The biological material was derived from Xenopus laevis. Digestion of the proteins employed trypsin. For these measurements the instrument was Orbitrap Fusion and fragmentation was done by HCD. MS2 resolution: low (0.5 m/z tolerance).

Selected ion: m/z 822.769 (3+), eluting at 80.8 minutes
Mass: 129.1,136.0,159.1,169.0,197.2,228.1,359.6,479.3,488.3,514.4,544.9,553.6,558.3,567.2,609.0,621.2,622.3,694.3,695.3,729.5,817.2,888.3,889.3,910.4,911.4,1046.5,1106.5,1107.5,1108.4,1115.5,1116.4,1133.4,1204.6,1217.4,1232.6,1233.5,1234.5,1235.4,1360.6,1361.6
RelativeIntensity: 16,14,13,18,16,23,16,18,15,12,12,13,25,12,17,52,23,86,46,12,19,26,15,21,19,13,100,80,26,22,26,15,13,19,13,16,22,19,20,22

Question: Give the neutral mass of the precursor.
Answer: 2465.285 Da, the result of (m/z minus 1.00728) times 3.

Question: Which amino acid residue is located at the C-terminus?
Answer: R, arginine.

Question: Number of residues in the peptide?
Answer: 24 residues in total.

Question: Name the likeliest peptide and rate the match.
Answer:
#1 RGPNPVPVASASVQPVTDPFAFGR	99%

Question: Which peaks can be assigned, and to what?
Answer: a1+ 129.1 | b7++ 359.6 | b10++ 488.3 | b12-H2O++ 558.3 | b12++ 567.2 | b6+ 621.2 | b6+ M+1 622.3 | y6+ 694.3 | y6+ M+1 695.3 | b15++ 729.5 | b9+ 888.3 | b9+ M+1 889.3 | y8+ 910.4 | b11+ 1046.5 | y10+ 1106.5 | y10+ M+1 1107.5 | b12-H2O+ 1115.5 | b12+ 1133.4 | b13+ 1232.6 | y11+ 1234.5 | y11+ M+1 1235.4 | b14+ 1360.6 | b14+ M+1 1361.6

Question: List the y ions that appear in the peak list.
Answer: y6, y8, y10 and y11.

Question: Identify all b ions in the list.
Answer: b6, b7, b9, b10, b11, b12, b13, b14 and b15.

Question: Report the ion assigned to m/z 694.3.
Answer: m/z 694.3 is y6+: the last 6 residues (PFAFGR), charge 1+.

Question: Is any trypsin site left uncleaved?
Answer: 1 (after R1).